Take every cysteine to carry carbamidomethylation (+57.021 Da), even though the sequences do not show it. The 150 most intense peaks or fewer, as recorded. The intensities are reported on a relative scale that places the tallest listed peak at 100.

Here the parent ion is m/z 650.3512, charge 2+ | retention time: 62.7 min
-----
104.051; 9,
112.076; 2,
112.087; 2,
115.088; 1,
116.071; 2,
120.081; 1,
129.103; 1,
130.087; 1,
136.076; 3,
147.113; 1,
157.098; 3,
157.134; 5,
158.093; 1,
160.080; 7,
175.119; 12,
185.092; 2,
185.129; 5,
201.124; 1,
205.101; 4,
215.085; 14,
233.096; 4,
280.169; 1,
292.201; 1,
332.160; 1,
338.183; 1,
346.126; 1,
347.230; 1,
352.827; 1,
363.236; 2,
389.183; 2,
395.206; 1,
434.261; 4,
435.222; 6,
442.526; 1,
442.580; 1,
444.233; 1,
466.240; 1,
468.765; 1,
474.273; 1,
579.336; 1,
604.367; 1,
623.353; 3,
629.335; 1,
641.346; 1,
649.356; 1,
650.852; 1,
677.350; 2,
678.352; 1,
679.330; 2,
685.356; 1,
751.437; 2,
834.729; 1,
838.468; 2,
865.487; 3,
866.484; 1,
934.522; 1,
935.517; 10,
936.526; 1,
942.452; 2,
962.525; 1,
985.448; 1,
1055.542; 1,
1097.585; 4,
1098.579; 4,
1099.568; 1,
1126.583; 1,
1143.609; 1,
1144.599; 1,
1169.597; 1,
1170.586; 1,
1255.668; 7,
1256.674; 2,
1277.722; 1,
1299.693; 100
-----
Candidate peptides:
1. LALDLEIATYR, carrying a sodium ion in place of a proton (+21.982 Da) at an undetermined site [0.85]
Neutral mass: 1298.688 Da
Peak assignments:
* 175.119 = y1
* 338.183 = y2
* 623.353 = y5
* 865.487 = y7
* 185.129 = b2
* 435.222 = b4
* 677.350 = b6
* 962.525 = b9
* 158.093 = y1-NH3
* 157.134 = a2
* 649.356 = a6
* 934.522 = a9
* 641.346 = precursor-H2O++
* 1299.693 = precursor
* 112.087 = imm. R-NH3
* 136.076 = imm. Y
* 678.352 = b6 isotope
* 866.484 = y7 isotope

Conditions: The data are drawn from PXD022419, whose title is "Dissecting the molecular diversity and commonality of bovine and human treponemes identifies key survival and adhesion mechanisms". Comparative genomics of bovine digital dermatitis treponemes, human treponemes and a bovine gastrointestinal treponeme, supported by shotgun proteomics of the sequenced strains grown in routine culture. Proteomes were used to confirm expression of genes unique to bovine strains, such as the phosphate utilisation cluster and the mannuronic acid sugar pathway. Recorded for this sample: material: cell pellet. Peptides were generated by digestion with trypsin. The instrument in this experiment was Q Exactive.